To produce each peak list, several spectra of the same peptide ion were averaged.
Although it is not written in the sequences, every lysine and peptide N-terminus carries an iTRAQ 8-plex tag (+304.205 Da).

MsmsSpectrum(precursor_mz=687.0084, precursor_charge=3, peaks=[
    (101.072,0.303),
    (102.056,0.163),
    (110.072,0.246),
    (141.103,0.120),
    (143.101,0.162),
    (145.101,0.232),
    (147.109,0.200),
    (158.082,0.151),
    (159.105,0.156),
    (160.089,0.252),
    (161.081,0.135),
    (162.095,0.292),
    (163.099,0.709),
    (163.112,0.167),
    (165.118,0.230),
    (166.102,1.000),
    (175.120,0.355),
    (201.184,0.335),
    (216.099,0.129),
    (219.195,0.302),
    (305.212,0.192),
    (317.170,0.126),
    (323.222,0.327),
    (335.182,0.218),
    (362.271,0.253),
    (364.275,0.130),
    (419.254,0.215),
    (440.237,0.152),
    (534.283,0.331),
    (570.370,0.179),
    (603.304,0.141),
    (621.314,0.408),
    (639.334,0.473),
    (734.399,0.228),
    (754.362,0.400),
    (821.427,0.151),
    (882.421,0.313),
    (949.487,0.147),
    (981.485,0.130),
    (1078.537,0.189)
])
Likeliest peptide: NN[Deamidated]SLSQEVQN[Deamidated]AQHQR
Estimated probability: 95%
Could also be: N[Deamidated]NSLSQEVQN[Deamidated]AQHQR (5%)
Modified residues: deamidation on N2 and deamidation on N10
Monoisotopic mass: 2058.0033 Da
From protein: Cell division protein ZapB (zapB, P0AF36)
Organism: Escherichia coli
Residues the ladder does not order: A11-Q12, H13-Q14
Assigned peaks, assuming the first: immonium Q = 101.072, immonium E = 102.056, immonium H = 110.072, y1 = 175.120, tag ion = 305.212, b1 = 419.254, y3 = 440.237, b2 = 534.283, b3-H2O = 603.304, b3 = 621.314, y5 = 639.334, b4 = 734.399, y6 = 754.362, b5 = 821.427, y7 = 882.421, b6 = 949.487, y8 = 981.485, b7 = 1078.537

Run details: The specimen is from Escherichia coli. Peptides were fragmented with HCD.